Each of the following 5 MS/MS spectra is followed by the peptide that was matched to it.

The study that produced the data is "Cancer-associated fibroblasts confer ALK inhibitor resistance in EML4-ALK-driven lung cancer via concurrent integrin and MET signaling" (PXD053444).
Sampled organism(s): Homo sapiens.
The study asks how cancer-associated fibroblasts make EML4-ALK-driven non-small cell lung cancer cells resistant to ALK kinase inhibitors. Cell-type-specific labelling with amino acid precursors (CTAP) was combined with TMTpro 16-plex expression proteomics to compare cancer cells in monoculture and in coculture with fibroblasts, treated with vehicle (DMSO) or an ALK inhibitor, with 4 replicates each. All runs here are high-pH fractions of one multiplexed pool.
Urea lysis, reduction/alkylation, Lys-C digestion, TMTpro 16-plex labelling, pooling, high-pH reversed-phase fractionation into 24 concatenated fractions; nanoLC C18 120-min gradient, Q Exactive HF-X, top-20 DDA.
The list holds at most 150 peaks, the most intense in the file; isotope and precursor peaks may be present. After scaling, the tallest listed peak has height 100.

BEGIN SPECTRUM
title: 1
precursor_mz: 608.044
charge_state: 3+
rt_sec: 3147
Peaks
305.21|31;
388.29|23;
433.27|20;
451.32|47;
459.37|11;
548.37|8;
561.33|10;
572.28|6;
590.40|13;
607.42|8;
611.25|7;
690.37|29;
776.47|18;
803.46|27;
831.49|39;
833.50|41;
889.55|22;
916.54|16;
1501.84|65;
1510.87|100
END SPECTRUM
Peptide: (+304.21)-QQEIILWRK(+304.21)
ID confidence: confident
Marked peaks:
305.21: whole tag
433.27: b1
451.32: y1
561.33: b2
590.40: y2-17
690.37: b3
776.47: y3-17
803.46: b4
889.55: y4-17
916.54: b5

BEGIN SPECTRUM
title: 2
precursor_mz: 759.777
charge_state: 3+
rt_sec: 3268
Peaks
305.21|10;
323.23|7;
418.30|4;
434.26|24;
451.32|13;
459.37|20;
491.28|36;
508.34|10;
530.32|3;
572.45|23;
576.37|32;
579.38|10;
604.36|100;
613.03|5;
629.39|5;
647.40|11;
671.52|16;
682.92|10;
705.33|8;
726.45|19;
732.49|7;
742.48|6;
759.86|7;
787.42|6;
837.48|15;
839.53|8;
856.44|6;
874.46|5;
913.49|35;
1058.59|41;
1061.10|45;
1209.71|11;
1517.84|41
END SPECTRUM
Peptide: (+304.21)-EGIPPDQQRLIFAGK(+304.21)
ID confidence: confident
Marked peaks:
305.21: whole tag
434.26: b1
451.32: y1
491.28: b2
508.34: y2
576.37: a3
579.38: y3
604.36: b3
682.92: y9^2
726.45: y4
837.48: y12^2
839.53: y5
913.49: b6

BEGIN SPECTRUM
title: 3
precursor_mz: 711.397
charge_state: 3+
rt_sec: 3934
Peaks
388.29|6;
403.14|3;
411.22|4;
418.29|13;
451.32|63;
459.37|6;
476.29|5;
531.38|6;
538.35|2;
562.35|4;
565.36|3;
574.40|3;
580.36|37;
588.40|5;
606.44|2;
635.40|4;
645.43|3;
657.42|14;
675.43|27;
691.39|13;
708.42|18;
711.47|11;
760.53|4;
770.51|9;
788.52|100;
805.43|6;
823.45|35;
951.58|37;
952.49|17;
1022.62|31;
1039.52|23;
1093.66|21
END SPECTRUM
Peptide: (+304.21)-ILGSLYAASEDQEK(+304.21)
ID confidence: confident
Marked peaks:
403.14: int(ASED)
418.29: b1
451.32: y1
531.38: b2
562.35: y2-18
580.36: y2
588.40: b3
657.42: b4-18
675.43: b4
691.39: y3-17
708.42: y3
760.53: a5
770.51: b5-18
788.52: b5
805.43: y4-18
823.45: y4
951.58: b6
952.49: y5
1022.62: b7
1039.52: y6
1093.66: b8

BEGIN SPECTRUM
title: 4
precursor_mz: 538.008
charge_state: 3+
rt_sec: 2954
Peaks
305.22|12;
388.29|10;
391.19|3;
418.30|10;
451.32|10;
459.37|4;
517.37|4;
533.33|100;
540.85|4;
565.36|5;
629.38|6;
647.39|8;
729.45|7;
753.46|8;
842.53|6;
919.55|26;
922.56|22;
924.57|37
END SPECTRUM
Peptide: (+304.21)-LDPVLYRK(+304.21)
ID confidence: confident
Marked peaks:
305.22: whole tag
418.30: b1
451.32: y1
533.33: b2
629.38: int(PVLYR)
729.45: b4
753.46: y3-17
842.53: b5

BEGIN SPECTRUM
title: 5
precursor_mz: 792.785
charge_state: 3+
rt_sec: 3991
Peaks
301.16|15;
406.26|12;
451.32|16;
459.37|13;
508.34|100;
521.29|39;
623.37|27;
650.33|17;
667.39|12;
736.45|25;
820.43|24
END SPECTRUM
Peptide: (+304.21)-TDEGIAYRGLFIIDGK(+304.21)
ID confidence: confident
Marked peaks:
406.26: b1
451.32: y1
508.34: y2
521.29: b2
623.37: y3
650.33: b3
736.45: y4
820.43: b5